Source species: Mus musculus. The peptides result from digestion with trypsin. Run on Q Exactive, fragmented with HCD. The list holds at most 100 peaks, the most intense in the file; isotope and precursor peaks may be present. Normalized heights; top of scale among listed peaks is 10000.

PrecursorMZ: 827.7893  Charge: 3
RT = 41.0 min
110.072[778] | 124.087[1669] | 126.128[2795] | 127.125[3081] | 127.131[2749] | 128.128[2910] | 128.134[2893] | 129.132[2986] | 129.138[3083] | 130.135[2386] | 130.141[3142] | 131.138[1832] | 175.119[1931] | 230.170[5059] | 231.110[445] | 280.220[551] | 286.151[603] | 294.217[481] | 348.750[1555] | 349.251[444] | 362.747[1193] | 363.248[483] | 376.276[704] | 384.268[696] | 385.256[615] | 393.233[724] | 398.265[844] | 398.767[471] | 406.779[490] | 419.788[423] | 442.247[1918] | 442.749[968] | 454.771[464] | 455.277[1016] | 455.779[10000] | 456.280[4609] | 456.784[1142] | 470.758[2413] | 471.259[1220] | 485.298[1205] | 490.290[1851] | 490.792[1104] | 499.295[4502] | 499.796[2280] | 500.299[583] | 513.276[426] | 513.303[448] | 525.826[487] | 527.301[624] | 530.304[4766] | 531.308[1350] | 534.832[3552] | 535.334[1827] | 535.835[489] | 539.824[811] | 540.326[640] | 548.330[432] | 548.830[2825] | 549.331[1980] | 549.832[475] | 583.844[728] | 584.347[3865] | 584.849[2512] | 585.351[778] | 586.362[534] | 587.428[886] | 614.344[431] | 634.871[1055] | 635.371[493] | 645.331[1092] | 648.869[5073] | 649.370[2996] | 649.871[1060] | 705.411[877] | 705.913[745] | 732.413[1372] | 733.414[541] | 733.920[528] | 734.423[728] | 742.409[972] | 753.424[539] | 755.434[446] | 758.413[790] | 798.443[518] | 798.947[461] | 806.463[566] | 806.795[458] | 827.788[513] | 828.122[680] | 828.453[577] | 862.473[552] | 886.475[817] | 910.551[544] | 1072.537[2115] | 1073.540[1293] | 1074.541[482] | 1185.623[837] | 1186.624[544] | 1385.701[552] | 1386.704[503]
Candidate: [TMT6plex]-K[TMT6plex]HADSVAELGEQIDNLQR
Match probability: 99%
Elemental formula: C100[13C]8H179N29[15N]2O35
Calculated mass: 2480.3389 Da
Error: +2.9 ppm
Explained intensity: 76%
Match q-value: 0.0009
Fragment annotation: b4²⁺ 455.779 | b8²⁺ 648.869 | intact tag 230.170 | y4 530.304 | b4²⁺ iso1 456.280 | b5²⁺ 499.295 | b7²⁺ 584.347 | tag reporter 130.141 | tag reporter 129.138 | tag reporter 127.125 | b8²⁺ iso1 649.370 | tag reporter 129.132 | tag reporter 128.128 | tag reporter 128.134 | b6²⁺ 548.830 | tag reporter 126.128 | tag reporter 127.131 | b7²⁺ iso1 584.849 | tag reporter 130.135 | b5²⁺ iso1 499.796 | y9 1072.537 | b6²⁺ iso1 549.331 | y1 175.119 | b5-H2O²⁺ 490.290 | tag reporter 131.138 | y4 iso1 531.308 | y9 iso1 1073.540 | b2²⁺ 362.747 | b4²⁺ iso2 456.784 | b5-H2O²⁺ iso1 490.792 | y5 645.331 | b8²⁺ iso2 649.871 | b1 587.428 | b9²⁺ 705.411 | b3²⁺ 398.265 | y10 1185.623 | y7 886.475 | b6-H2O²⁺ 539.824 | y6 758.413 | immonium H 110.072 | b7²⁺ iso2 585.351 | b9²⁺ iso1 705.913 | p³⁺ iso1 828.122 | b6-H2O²⁺ iso1 540.326 | y2-NH3 286.151 | b5²⁺ iso2 500.299 | p³⁺ iso2 828.453 | b12²⁺ 862.473 | y12 1385.701 | b4 910.551 | y10 iso1 1186.624 | b11²⁺ 798.443 | p³⁺ 827.788 | y12 iso1 1386.704 | b2²⁺ iso1 363.248 | y9 iso2 1074.541 | b1²⁺ 294.217 | b6²⁺ iso2 549.832 | b3²⁺ iso1 398.767 | b11²⁺ iso1 798.947 | y4-NH3 513.276